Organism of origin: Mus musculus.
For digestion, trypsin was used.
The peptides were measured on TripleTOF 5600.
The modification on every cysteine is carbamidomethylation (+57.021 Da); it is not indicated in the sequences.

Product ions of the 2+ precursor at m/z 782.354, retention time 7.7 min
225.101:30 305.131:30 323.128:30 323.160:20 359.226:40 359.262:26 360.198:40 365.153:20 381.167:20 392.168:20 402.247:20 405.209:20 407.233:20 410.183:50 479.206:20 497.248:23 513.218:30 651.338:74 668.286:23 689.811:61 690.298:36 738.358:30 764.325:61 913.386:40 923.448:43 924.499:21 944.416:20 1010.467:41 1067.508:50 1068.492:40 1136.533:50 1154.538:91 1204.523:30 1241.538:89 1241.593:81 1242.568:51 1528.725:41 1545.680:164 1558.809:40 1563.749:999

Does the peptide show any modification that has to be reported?
None to report.

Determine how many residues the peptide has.
16 residues long.

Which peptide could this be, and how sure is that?
GQHSSGSGQSPGHGQR
Posterior probability: 99%

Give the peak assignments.
305.131,b3-18
360.198,y3
392.168,b4-18
410.183,b4
479.206,b5-18
651.338,y6
689.811,y14^2
738.358,y7
913.386,b10
923.448,y9
1010.467,y10
1067.508,y11
1136.533,y12-18
1154.538,y12
1204.523,b13
1241.538,y13

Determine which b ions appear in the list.
b4, b10 and b13.

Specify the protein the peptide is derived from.
Hornerin (HRNR, Q86YZ3, Homo sapiens), residues 414 to 429.